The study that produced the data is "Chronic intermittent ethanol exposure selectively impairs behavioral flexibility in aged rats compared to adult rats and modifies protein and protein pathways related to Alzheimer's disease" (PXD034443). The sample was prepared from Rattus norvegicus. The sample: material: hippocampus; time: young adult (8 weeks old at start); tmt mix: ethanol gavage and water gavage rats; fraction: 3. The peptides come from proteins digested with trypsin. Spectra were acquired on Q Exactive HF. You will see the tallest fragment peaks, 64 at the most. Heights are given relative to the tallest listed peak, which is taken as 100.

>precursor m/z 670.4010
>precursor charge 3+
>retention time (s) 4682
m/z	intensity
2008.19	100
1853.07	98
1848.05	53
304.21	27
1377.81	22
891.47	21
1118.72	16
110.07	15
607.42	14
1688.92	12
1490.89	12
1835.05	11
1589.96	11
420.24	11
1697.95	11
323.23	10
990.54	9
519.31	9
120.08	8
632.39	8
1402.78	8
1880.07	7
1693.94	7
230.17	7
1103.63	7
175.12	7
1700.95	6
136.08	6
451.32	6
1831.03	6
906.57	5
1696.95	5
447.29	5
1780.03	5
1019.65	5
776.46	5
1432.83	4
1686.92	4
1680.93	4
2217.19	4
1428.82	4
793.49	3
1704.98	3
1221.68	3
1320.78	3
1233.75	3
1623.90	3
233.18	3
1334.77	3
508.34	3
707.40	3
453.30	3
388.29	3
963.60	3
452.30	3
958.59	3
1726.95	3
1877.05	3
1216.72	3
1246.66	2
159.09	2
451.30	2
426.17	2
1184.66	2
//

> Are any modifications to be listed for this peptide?
Yes, as follows: a TMTpro tag on the N-terminus and a TMTpro tag on K12.

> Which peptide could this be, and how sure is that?
(tmtpro)-DVIGSDVLLADK(tmtpro)R (almost certain)

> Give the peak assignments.
y1 175.12, y2(2+) 304.21, b1 420.24, b2 519.31, y2 607.42, b3 632.39, y4 793.49, b6 891.47, y5 906.57, b7 990.54, y6 1019.65, b8 1103.63, y7 1118.72, b9 1216.72, y8 1233.75, y9 1320.78, y10 1377.81, b11 1402.78, y11 1490.89, y12 1589.96

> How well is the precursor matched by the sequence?
The calculated m/z equals 670.4011; accordingly, the error equals -0.1 ppm.

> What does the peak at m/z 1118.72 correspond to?
m/z 1118.72 is assigned as y7, that is, the last 7 residues (VLLADKR), charge 1+.

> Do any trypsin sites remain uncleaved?
Total missed: 1 (after K12).